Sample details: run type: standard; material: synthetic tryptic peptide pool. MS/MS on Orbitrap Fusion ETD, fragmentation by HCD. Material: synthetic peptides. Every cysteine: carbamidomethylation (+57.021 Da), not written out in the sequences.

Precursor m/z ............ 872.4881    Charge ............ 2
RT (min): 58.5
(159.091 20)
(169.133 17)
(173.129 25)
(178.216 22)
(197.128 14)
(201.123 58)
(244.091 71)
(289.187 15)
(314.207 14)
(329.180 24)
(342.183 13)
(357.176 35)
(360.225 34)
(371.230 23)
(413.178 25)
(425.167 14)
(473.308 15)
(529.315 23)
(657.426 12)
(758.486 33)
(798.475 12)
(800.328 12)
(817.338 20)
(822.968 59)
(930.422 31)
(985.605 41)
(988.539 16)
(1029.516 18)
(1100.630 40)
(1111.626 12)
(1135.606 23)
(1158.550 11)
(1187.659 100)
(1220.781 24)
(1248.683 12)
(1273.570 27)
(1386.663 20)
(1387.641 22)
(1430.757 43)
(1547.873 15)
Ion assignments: 289.187 -> y3 +AAK, 360.225 -> y4 +A, 473.308 -> y5 +I, 657.426 -> y7 +AL, 758.486 -> y8 +T, 985.605 -> y11 +GGI, 1100.630 -> y12 +D, 1187.659 -> y13 +S, 1430.757 -> y15 +GW, 201.123 -> b2 +SL, 314.207 -> b3 +L, 371.230 -> b4 +G, 173.129 -> a2, 329.180 -> internal GGIT, 159.091 -> imm. W
Likeliest peptide: SLLGWSDGGITALIAAAK
Match probability: 0.99
PTMs: none; Molecular formula: C79H130N20O24; Calculated mass: 1742.9567 Da; Bond coverage: 11 of 17; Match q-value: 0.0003; Termini: one end was not made by the enzyme